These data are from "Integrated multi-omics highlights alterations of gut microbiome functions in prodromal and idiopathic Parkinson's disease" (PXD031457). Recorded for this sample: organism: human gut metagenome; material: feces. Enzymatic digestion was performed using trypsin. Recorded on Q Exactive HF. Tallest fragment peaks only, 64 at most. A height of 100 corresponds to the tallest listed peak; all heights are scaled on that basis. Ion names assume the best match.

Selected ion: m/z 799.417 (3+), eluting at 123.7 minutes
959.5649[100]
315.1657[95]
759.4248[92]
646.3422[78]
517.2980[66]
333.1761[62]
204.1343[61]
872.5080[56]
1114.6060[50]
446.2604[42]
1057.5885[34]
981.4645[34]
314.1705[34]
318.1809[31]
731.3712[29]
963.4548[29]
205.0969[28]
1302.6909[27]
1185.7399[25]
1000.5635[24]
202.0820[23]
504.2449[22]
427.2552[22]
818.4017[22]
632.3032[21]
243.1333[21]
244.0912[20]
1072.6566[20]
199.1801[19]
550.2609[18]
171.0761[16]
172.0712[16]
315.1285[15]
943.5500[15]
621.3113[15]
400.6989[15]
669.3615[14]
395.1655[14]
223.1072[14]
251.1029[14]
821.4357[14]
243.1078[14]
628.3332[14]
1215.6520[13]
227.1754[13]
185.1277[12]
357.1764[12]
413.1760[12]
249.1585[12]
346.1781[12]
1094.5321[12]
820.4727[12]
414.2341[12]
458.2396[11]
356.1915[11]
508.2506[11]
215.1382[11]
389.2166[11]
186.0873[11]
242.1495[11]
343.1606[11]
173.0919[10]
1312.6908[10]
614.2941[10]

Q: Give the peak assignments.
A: {"204.1343": "y2 +GK", "333.1761": "y3 +E", "446.2604": "y4 +I", "517.2980": "y5 +A", "646.3422": "y6 +E", "759.4248": "y7 +L", "872.5080": "y8 +L", "943.5500": "y9 +A", "1000.5635": "y10 +G", "1057.5885": "y11 +G", "1114.6060": "y12 +G", "1215.6520": "y13 +T", "1302.6909": "y14 +S", "205.0969": "b2 +FG", "318.1809": "b3 +L", "389.2166": "b4 +A", "504.2449": "b5 +D", "632.3032": "b6 +Q", "731.3712": "b7 +V", "818.4017": "b8 +S", "981.4645": "b9 +Y", "315.1657": "y3-H2O", "628.3332": "y6-H2O", "614.2941": "b6-H2O", "963.4548": "b9-H2O", "172.0712": "int(GGG)", "185.1277": "int(LA)", "186.0873": "int(GGA)", "199.1801": "int(LL-CO)", "215.1382": "int(LE-CO)", "223.1072": "int(SY-CO)", "227.1754": "int(LL)", "242.1495": "int(GLA)", "243.1078": "int(GGGA)", "243.1333": "int(LE)", "244.0912": "int(DQ)", "251.1029": "int(SY)", "314.1705": "int(LEA)", "315.1285": "int(ADQ)", "343.1606": "int(DQV)", "357.1764": "int(GLAD)", "427.2552": "int(ALLE)"}

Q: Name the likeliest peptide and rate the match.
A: FGLADQVSYISTGGGALLEAIEGK (prob. 0.99)

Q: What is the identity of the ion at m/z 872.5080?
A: That's y8 at m/z 872.5080, in other words the last 8 residues (LLEAIEGK), charge 1+.

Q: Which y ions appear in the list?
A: y2, y3, y4, y5, y6, y7, y8, y9, y10, y11, y12, y13 and y14.